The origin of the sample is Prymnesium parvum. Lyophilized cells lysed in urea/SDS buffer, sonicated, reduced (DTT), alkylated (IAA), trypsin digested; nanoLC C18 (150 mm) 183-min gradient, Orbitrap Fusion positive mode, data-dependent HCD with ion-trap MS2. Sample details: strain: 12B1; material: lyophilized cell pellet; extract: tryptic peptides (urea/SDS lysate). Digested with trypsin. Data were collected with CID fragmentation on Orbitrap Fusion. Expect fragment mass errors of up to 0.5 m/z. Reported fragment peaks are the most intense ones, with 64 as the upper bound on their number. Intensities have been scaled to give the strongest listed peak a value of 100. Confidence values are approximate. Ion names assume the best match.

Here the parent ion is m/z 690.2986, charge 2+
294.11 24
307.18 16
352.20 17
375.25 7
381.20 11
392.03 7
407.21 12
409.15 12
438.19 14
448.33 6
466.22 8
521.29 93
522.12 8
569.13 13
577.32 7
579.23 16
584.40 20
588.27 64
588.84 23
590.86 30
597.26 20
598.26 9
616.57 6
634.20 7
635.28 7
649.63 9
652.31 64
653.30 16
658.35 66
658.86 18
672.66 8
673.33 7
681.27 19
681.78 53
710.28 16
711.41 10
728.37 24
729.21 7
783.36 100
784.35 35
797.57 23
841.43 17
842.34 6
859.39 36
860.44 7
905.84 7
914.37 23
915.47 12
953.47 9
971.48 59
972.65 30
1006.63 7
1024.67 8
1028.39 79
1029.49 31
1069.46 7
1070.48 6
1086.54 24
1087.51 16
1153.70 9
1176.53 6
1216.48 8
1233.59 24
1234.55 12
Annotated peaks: 294.11: y2, 352.20: b3, 381.20: a4, 407.21: y3, 409.15: b4, 438.19: a5, 448.33: b5-18, 466.22: b5, 521.29: y4, 522.12: y4 isotope, 579.23: b6-18, 588.27: y10(2+), 597.26: b6, 598.26: b6 isotope, 635.28: y5-17, 652.31: y5, 653.30: y5 isotope, 681.78: parent-18(2+), 710.28: b7-18, 728.37: b7, 729.21: b7 isotope, 783.36: y6, 784.35: y6 isotope, 859.39: b8, 860.44: b8 isotope, 914.37: y7, 915.47: y7 isotope, 953.47: y8-18, 971.48: y8, 972.65: y8 isotope, 1028.39: y9, 1029.49: y9 isotope, 1069.46: b10-17, 1086.54: b10, 1087.51: b10 isotope, 1216.48: b11-17, 1233.59: b11, 1234.55: b11 isotope
Peptide call: FGFGGMMMNIM(+15.99)K
Confidence: secure, 99%
PTMs: oxidation on M11
Chemical formula: C60H94N14O15S4
Mass error: -5.8 ppm
Intensity explained: 74%
Bonds covered: 10 of 11
From protein: Mitochondrial carrier protein (AB1Y20_003624, A0AB34J5C6)
Residues: 87-98
Order taken from the database: F1-G2